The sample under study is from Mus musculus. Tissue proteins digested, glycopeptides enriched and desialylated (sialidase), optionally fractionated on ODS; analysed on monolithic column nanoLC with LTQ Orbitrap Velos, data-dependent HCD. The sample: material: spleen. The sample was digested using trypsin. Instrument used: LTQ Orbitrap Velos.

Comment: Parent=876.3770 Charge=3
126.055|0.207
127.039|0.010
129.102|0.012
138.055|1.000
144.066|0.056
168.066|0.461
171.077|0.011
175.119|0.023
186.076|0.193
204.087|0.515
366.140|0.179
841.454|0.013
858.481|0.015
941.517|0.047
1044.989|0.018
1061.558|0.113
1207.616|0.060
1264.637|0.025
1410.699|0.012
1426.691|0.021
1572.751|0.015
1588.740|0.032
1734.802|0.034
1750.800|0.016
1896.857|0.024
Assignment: unknown
Precursor neutral mass: 2626.109 Da